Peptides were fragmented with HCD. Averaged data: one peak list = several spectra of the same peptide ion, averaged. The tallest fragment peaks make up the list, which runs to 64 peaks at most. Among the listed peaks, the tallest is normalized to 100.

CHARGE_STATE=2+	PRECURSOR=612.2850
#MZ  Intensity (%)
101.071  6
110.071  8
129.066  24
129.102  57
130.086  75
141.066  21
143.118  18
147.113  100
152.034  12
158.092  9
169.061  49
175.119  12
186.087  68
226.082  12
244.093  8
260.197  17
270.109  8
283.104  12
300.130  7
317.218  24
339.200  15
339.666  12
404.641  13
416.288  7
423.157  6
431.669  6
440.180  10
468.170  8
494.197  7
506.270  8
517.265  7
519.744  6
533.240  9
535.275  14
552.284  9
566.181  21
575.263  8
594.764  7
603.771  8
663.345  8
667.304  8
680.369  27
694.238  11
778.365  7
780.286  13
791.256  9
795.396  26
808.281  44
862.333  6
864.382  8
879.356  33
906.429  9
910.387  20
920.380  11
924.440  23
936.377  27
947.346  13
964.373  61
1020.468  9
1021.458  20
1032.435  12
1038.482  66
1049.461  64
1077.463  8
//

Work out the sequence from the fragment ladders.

With m/z 612.2850 and charge 2+, the precursor has a neutral mass of 1222.555 Da.

y series from the C-terminal end, starting value H2O + H+ (19.018):
y1 147.113: +128.095 = K
y2 260.197: +113.084 = L/I
y3 317.218: +57.021 = G
y4 416.288: +99.070 = V
y? 795.396: +379.108 = an unresolved gap
y? 924.440: +129.044 = E
y? 1038.482: +114.042 = N
Gap between the last y ion and the whole peptide (MH+): 185.08 = a gap (could be A + N, or G + Q, in either order)

We read the b series from the N-terminus, starting from a proton (1.007):
b2 186.087: +185.080 = a gap (could be A + N, or G + Q, in either order)
b3 300.130: +114.043 = N
b? 566.181: +266.051 = an unresolved gap
b? 694.238: +128.057 = Q
b? 808.281: +114.043 = N
b? 964.373: +156.092 = a gap (could be R, or G + V, in either order)
b? 1077.463: +113.090 = L/I
Taking water and the last b ion from MH+ leaves 128.09 = K

The complement of y 795.396 lies 137.01 from b 566.181: D(+21.98)

Result: {185.080}NED(+21.98)QNVGLK, incomplete where a mass is shown. I and L are not distinguished.

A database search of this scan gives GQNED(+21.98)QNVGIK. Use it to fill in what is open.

GQ weighs 185.080, for the gap of 185.080.
Its calculated mass is 1222.555 Da, and the precursor gives 1222.555.

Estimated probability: 99%
Assigned peaks: imm. Q (101.071) | y1-H2O (129.102) | y1-NH3 (130.086) | y1 (147.113) | a2 (158.092) | b2-NH3 (169.061) | b2 (186.087) | int. NE-H2O (226.082) | int. NE (244.093) | y2 (260.197) | b3-NH3 (283.104) | b3 (300.130) | y3 (317.218) | y4 (416.288) | y9(2+) (519.744) | b5 (566.181) | y10-NH3(2+) (575.263) | precursor-NH3(2+) (603.771) | b6 (694.238) | y7-NH3 (778.365) | a7 (780.286) | b7-NH3 (791.256) | y7 (795.396) | b7 (808.281) | y8-H2O (906.429) | y8 (924.440) | a9 (936.377) | b9-NH3 (947.346) | b9 (964.373) | y9-H2O (1020.468) | y9-NH3 (1021.458) | y9 (1038.482) | a10 (1049.461) | b10 (1077.463)